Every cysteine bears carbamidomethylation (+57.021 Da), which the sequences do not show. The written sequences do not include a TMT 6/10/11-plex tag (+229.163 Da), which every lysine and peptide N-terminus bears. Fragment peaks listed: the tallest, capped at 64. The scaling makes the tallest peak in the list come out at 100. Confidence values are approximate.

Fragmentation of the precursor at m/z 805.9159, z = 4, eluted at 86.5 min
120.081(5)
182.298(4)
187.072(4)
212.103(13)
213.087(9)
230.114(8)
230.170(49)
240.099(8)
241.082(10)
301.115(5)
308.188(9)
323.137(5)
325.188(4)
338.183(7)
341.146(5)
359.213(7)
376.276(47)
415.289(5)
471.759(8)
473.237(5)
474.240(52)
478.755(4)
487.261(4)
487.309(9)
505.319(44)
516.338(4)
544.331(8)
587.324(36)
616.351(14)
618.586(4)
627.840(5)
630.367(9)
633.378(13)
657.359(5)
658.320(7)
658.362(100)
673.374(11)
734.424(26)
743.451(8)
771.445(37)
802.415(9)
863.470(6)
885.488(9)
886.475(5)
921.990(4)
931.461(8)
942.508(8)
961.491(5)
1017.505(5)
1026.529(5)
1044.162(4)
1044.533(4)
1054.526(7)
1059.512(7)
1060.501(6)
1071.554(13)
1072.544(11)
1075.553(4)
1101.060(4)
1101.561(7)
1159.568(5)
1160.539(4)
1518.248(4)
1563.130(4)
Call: EDIAINGEVEGKEEEEQETQEK (0.99)
Mods: only the fixed ones | Elemental formula: C127[13C]12H225N30[15N]3O53 | Mass error: +3.3 ppm | Backbone bonds with an ion: 15 of 21 | Protein match: Neurofilament medium polypeptide (Nefm, P08553) | Position in protein: 730-751 | Measured neutral mass: 3219.634 Da
Identified fragments:
376.276  y1
505.319  y2
633.378  y3
734.424  y4
863.470  y5
961.491  y12(2+)
1075.553  y14(2+)
359.213  b1
474.240  b2
587.324  b3
658.362  b4
771.445  b5
885.488  b6
942.508  b7
1071.554  b8
921.990  b13(2+)
487.309  y2-H2O
616.351  y3-NH3
308.188  y3-H2O(2+)
487.261  y6-H2O(2+)
1017.505  y13-NH3(2+)
1159.568  y16-H2O(2+)
1054.526  b8-NH3
630.367  a4
743.451  a5
187.072  GE internal
212.103  TQ-H2O internal
230.114  TQ internal
301.115  NGE internal
415.289  GK internal
544.331  EGK internal
673.374  EGKE internal
230.170  cleaved tag

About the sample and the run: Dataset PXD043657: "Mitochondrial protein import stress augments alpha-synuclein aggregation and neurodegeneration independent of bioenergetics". Source species: Mus musculus. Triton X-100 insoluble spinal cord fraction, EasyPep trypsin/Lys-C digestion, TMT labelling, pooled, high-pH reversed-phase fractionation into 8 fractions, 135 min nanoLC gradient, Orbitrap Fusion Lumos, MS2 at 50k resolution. Experimental condition: material: spinal cord, Triton X-100 insoluble fraction; extract: 0.5% Triton X-100 insoluble fraction. Enzyme used for proteolysis: trypsin. Tandem mass spectra were obtained on Orbitrap Fusion Lumos.